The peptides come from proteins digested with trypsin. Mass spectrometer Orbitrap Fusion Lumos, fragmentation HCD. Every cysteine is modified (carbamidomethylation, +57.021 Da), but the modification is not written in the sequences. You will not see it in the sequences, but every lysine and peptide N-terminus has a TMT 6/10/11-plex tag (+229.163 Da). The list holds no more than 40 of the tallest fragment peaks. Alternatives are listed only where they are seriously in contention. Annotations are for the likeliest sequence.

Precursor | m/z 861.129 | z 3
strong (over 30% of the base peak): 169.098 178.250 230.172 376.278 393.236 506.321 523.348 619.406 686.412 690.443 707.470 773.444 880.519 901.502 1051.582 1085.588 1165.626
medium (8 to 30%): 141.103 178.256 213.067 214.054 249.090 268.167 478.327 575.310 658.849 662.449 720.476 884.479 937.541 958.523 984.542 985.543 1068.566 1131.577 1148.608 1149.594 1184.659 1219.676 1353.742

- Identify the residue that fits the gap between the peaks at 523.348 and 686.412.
  Delta = 163.064; match: tyrosine (Y) (residue mass 163.063).

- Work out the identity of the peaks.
  - y1 +K, 376.278
- y2 +F, 523.348
- y3 +Y, 686.412
- y4 +S, 773.444
- y5 +Q, 901.502
- y7 +TM(+15.99), 1149.594
- b1 +Y, 393.236
- b2 +L, 506.321
- b3 +L, 619.406
- b4 +A, 690.443
- b5 +W(+3.99), 880.519
- b6 +G, 937.541
- b7 +N, 1051.582
- b8 +N, 1165.626
- y5-NH3, 884.479
- y6-CH4SO, 984.542
- y7-CH4SO, 1085.588
- y7-H2O, 1131.577
- y8-CH4SO, 1184.659
- b8-NH3, 1148.608
- a2, 478.327
- a4, 662.449
- internal-PA-CO, 141.103
- internal-PA, 169.098
- internal-TM(+15.99), 249.090
- internal-PAV, 268.167
- tag ion, 230.172
- y6-CH4SO 13C, 985.543

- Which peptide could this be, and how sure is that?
  YLLAW(+3.99)GNNPAVTM(+15.99)QSYFK
Probability: 0.90

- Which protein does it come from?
  Molybdopterin oxidoreductase (Dhaf_3471, B8FQ28), residues 211 to 228.